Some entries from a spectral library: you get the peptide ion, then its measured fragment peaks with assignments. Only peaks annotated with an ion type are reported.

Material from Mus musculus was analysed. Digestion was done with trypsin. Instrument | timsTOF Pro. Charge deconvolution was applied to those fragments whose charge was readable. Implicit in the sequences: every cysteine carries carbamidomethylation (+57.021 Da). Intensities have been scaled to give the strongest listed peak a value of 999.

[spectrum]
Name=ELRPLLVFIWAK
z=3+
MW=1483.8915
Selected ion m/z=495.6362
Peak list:
722.456[999] "b6"
664.381[822] "y5"
609.372[699] "b5"
591.360[438] "b5-18"
517.313[364] "y4"
581.375[355] "a5"
694.458[354] "a6"
404.227[343] "y3"
763.448[235] "y6"
704.445[213] "b6-18"
821.521[184] "b7"
399.233[171] "b3"
381.223[168] "b3-18"
793.531[137] "a7"
803.513[112] "b7-18"
258.124[65] "internal WA"
300.168[64] "internal IW"
518.274[60] "internal FIWA"
360.230[55] "internal LVF"
478.277[49] "b4-18"
1355.856[37] "y11"
371.208[26] "internal IWA"
968.586[25] "b8"
191.114[22] "b3-18^2+"
Chance of being right: 0.99

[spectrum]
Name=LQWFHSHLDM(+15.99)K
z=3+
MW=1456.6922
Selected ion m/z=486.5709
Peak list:
1216.560[999] "y9"
1327.590[830] "y10-17"
746.348[700] "y6"
819.413[691] "y7-64"
294.147[529] "y2"
1030.475[509] "y8"
345.175[500] "y3-64"
442.203[496] "y7^2+"
883.408[479] "y7"
682.350[409] "y6-64"
595.320[397] "y5-64"
462.213[386] "internal QWF"
471.211[336] "internal WFH"
1280.616[314] "y10-64"
966.482[291] "y8-64"
659.316[284] "y5"
453.207[250] "internal SHLD"
230.150[248] "y2-64"
865.392[221] "y7-18"
366.176[200] "internal HLD"
522.255[189] "y4"
409.174[171] "y3"
458.260[155] "y4-64"
1198.541[155] "y9-18"
Chance of being right: 0.99

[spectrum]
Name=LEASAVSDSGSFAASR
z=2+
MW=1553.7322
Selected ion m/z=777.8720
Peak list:
984.435[999] "y10"
1554.736[740] "precursor"
571.307[285] "b6"
1083.503[263] "y11"
897.402[247] "y9"
472.238[167] "b5"
695.346[155] "y7"
1312.610[140] "y14"
454.226[115] "b5-18"
314.171[112] "b3"
1241.571[108] "y13"
383.192[95] "b4-18"
658.342[94] "b7"
401.201[87] "b4"
773.367[87] "b8"
543.313[77] "a6"
638.323[64] "y6"
444.242[51] "a5"
647.808[47] "y14-18^2+"
553.297[41] "b6-18"
1441.645[39] "y15"
262.149[36] "y2"
Chance of being right: 0.99